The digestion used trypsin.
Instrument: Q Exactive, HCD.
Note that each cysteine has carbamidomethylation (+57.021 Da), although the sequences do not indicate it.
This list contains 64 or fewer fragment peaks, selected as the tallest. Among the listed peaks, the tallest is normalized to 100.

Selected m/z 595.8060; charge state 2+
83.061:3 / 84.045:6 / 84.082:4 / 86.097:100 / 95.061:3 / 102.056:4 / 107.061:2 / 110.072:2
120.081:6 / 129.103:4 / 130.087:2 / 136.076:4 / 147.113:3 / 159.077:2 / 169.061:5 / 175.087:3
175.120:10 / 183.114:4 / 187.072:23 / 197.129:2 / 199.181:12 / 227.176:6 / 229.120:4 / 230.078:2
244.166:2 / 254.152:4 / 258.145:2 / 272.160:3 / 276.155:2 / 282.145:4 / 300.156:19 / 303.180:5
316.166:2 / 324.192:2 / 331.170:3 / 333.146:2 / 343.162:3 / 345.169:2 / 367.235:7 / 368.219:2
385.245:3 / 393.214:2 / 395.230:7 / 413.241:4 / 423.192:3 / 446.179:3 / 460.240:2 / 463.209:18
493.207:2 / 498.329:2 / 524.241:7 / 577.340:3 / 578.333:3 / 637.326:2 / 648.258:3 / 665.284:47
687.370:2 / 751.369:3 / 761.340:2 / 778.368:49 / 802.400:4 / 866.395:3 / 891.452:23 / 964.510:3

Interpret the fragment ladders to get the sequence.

Precursor (2+) at m/z 595.8060: neutral mass 1189.597 Da.

y ions in order from the C-terminus, measured from water plus a proton (19.018):
y1 175.120: +156.102 = R
y2 303.180: +128.060 = Q
y3 463.209: +160.029 = C(+57.02)
y(n) 665.284: +202.075 = a gap (could be A + M, or D + S, in either order)
y(n) 778.368: +113.084 = L/I
y(n) 891.452: +113.084 = L/I
Final y -> MH+: 299.15 = a gap (could be L/I + W, in either order)

Stepping through the b ions from the N-terminus, beginning from a proton (1.007):
b(n) 187.072: +186.065 = a gap (could be W, or A + D, or E + G, in either order)
b(n) 300.156: +113.084 = L/I
b(n) 413.241: +113.085 = L/I

What the steps support is {186.065}LLL{202.075}CQR; they leave the rest open. L = Leu or Ile.

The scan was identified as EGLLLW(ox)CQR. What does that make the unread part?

The gap of 186.065 is EG, calculated 186.064.
The gap of 202.075 is W(ox), calculated 202.074.
The whole peptide comes to 1189.591 Da, against 1189.597 measured.

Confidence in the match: probable
Assigned peaks: y(1)+ at 175.120, y(2)+ at 303.180, y(3)+ at 463.209, y(4)+ at 665.284, y(4)++ at 333.146, y(5)+ at 778.368, y(6)+ at 891.452, b(2)+ at 187.072, b(3)+ at 300.156, b(4)+ at 413.241, y(3)-NH3+ at 446.179, y(4)-NH3+ at 648.258, y(5)-NH3+ at 761.340, b(2)-H2O+ at 169.061, b(3)-H2O+ at 282.145, b(4)-H2O+ at 395.230, a(1)+ at 102.056, a(2)+ at 159.077, a(3)+ at 272.160, a(4)+ at 385.245, LL-CO internal at 199.181, LL internal at 227.176, LW(ox) internal at 316.166, imm E-H2O at 84.045, imm L/I at 86.097